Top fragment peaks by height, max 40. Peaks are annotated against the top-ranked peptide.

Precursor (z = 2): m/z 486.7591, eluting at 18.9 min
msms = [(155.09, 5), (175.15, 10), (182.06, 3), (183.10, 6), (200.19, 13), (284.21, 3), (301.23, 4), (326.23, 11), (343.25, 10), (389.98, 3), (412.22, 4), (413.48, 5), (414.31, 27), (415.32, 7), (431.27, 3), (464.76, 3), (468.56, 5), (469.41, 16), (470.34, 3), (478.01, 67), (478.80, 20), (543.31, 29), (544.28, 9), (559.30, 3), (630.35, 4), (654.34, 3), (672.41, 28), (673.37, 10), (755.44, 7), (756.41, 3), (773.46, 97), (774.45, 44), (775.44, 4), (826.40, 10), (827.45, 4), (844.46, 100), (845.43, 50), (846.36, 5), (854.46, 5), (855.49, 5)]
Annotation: y1 175.15; y3 343.25; y4 414.31; y5 543.31; y6 672.41; y7 773.46; y8 844.46; b2 200.19; b3 301.23; b5 559.30; b6 630.35; y3-NH3 326.23; y6-H2O 654.34; y7-H2O 755.44; y8-H2O 826.40; b2-H2O 182.06; b2-NH3 183.10; b3-NH3 284.21; b4-H2O 412.22; p-H2O^2 478.01; y4 iso1 415.32; y5 iso1 544.28; y6 iso1 673.37; y7 iso1 774.45; y8 iso1 845.43
Candidates:
1) KATEEAPAR: almost certain, 99%
PTMs: none
Chemical formula: C40H69N13O15
Monoisotopic mass: 971.5036 Da
Precursor mass error: +0.0 ppm
Explained intensity: 86%
Backbone bonds with an ion: 7 of 8
Precursor neutral mass: 971.504 Da
Order not fixed by the main ion series: P7-A8

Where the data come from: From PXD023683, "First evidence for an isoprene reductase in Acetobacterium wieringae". Protease for the digest: trypsin. Peptides were fragmented with HCD and the spectra were recorded on Orbitrap Fusion Lumos. Low-resolution MS/MS; allow 0.5 m/z on fragment masses.